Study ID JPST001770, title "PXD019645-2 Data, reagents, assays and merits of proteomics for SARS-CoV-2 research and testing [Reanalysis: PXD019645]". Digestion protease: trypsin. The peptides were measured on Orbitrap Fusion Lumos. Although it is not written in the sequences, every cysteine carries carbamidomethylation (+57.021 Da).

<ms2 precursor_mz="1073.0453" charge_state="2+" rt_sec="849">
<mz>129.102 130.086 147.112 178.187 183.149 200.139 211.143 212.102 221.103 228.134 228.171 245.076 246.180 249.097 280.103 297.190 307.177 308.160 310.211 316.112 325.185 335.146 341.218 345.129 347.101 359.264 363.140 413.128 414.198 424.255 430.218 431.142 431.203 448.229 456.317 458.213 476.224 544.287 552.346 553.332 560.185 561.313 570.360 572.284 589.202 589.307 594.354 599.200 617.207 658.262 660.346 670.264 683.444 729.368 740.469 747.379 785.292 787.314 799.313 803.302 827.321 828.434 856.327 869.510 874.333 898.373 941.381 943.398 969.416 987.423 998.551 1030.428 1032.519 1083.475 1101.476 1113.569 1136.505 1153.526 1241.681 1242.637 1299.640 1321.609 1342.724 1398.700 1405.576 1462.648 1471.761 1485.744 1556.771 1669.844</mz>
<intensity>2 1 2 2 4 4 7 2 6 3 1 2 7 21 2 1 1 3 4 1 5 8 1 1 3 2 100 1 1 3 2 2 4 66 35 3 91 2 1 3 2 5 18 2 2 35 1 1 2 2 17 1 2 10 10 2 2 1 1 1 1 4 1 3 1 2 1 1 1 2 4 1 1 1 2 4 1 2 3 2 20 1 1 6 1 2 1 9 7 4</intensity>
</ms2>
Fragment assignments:
mz,ion
147.11,y1
246.18,y2
359.26,y3
456.32,y4
570.36,y5
683.44,y6
740.47,y7
869.51,y8
998.55,y9
1113.57,y10
1299.64,y12
1398.70,y13
1485.74,y14
1556.77,y15
249.10,b2
363.14,b3
476.22,b4
589.31,b5
660.35,b6
747.38,b7
1032.52,b10
1462.65,b14
129.10,y1-H2O
130.09,y1-NH3
228.17,y2-H2O
553.33,y5-NH3
345.13,b3-H2O
458.21,b4-H2O
572.28,b5-NH3
729.37,b7-H2O
828.43,b8-H2O
221.10,a2
335.15,a3
448.23,a4
561.31,a5
183.15,internal-PL-CO
200.14,internal-NI-CO
211.14,internal-PL
212.10,internal-NP
228.13,internal-NI
245.08,internal-ED
310.21,internal-PLV
316.11,internal-EEG
325.19,internal-INP
341.22,internal-NIL
414.20,internal-EGIN
424.26,internal-NPLV
431.14,internal-GEDE
ID: (-17.03)-QHNILASVGEDEEGINPLVK
Estimated probability: 99%
Modifications: cyclisation to pyroglutamate on the N-terminus | Theoretical neutral mass: 2144.0750 Da | Precursor mass error: +0.5 ppm | Explained intensity: 89% | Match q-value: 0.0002 | Precursor neutral mass: 2144.076 Da | Order taken from the database: Q1-H2, G9-E10